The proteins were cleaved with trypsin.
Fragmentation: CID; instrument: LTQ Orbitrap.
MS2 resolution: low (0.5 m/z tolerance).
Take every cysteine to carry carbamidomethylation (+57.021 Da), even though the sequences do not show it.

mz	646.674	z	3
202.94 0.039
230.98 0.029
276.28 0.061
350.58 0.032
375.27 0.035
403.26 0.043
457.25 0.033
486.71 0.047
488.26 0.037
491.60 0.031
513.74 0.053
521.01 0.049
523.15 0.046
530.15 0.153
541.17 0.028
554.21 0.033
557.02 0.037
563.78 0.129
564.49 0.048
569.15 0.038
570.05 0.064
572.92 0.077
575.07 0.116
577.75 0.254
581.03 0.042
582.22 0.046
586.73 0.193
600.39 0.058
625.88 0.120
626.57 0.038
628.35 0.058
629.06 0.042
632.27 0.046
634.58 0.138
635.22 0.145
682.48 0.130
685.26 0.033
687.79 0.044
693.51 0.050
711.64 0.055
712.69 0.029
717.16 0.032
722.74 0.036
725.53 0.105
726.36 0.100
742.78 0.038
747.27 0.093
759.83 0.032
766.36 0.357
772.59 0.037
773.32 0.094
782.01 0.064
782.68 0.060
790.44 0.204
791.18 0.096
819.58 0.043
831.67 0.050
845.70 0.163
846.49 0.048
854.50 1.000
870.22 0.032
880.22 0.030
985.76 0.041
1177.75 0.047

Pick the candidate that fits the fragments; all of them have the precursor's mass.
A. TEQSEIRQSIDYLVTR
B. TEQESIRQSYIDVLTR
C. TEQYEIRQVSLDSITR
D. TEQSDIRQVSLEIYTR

A, which is TEQSEIRQSIDYLVTR. The counts of b and y ions that match are 17 for A, 12 for B, 6 for C and 9 for D.

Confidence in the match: 0.99
Peaks accounted for:
y14²⁺	854.50
y6	766.36
b10-H2O²⁺	577.75
y13²⁺	790.44
b10²⁺	586.73
y14-H2O²⁺	845.70
b9²⁺	530.15
b11-H2O²⁺	635.22
y11²⁺	682.48
y10²⁺	625.88
b5	575.07
b13-H2O²⁺	773.32
y12²⁺	747.27
y2	276.28
b8²⁺	486.71
y4	488.26
y3	375.27
b2	230.98